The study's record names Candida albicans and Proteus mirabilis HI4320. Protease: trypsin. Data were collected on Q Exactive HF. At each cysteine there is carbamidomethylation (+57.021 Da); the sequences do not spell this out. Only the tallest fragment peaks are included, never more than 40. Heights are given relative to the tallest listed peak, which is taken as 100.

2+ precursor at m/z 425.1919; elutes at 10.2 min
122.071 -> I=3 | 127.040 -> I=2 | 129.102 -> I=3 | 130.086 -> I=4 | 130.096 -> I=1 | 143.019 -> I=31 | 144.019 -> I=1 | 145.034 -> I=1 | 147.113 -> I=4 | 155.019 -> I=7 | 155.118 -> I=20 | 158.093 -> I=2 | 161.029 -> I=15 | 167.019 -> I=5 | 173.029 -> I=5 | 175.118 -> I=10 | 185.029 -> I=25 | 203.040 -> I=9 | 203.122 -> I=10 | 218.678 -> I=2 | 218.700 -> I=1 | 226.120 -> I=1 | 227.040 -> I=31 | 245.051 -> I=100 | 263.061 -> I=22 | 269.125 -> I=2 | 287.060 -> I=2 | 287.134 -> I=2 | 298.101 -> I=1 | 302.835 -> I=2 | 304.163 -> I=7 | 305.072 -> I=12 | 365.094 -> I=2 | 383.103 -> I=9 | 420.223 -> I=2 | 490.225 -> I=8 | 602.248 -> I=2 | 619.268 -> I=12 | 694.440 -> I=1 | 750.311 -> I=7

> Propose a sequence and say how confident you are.
- VMEGEER (0.99)

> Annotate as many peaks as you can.
158.093 is y1-NH3, 175.118 is y1, 203.122 is a2, 287.134 is y2-NH3, 304.163 is y2, 490.225 is y4, 602.248 is y5-NH3, 619.268 is y5, 750.311 is y6

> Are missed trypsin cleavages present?
No site was missed.

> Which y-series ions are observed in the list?
y1, y2, y4, y5 and y6.